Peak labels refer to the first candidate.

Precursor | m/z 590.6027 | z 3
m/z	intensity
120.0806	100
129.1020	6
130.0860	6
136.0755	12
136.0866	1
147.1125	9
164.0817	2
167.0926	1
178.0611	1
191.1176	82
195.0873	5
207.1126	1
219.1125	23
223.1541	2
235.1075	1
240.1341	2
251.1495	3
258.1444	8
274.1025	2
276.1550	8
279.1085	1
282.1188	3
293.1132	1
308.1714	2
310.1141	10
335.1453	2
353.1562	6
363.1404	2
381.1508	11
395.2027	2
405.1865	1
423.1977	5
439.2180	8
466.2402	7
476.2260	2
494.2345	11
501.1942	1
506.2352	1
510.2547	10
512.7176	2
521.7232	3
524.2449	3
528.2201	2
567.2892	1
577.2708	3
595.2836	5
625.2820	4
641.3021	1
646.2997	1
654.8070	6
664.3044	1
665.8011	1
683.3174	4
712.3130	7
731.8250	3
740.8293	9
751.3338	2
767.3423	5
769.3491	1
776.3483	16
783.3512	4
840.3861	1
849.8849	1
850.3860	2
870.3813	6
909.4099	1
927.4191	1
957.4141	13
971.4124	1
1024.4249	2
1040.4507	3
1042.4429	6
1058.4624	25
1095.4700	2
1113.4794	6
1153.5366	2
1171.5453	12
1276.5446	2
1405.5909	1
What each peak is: 120.0806 F immonium | 129.1020 y1-H2O | 130.0860 y1-NH3 | 136.0755 Y immonium | 147.1125 y1 | 167.0926 int. GH-CO | 191.1176 a2 | 195.0873 int. GH | 207.1126 int. AY-CO | 219.1125 b2 | 223.1541 int. HL-CO | 235.1075 int. AY | 251.1495 int. HL | 258.1444 y2-H2O | 274.1025 int. ASD | 276.1550 y2 | 293.1132 int. YE | 308.1714 int. GHL | 310.1141 int. N(deam)GH | 381.1508 int. AN(deam)GH | 423.1977 int. N(deam)GHL | 439.2180 y3 | 494.2345 b10^2+ | 510.2547 y4 | 577.2708 y11-H2O^2+ | 625.2820 y5 | 654.8070 y12^2+ | 683.3174 y13^2+ | 712.3130 y6 | 731.8250 y14-H2O^2+ | 740.8293 y14^2+ | 767.3423 y15-H2O^2+ | 776.3483 y15^2+ | 783.3512 y7 | 849.8849 y16^2+ | 850.3860 y16^2+ M+1 | 870.3813 y8 | 957.4141 y9 | 1040.4507 y10-H2O | 1058.4624 y10 | 1153.5366 y11-H2O | 1171.5453 y11
Ranked matches:
1. AFAN(deam)GHLTSSASDAYEK, very strong, 99%
Molecular formula: C76H112N20O29
Mass error: -2.3 ppm
Backbone bonds with an ion: 16 of 16
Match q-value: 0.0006
From protein: Coatomer subunit gamma (AXG93_2839s1150, A0A176VDS9)
Residues: 613-629
Organism: Marchantia polymorpha
Measured neutral mass: 1768.786 Da
Order not shown by the fragments: none

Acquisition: Organism: Marchantia polymorpha. Peptides were generated by digestion with trypsin. Peptides were fragmented with HCD and the spectra were recorded on Orbitrap Exploris 480.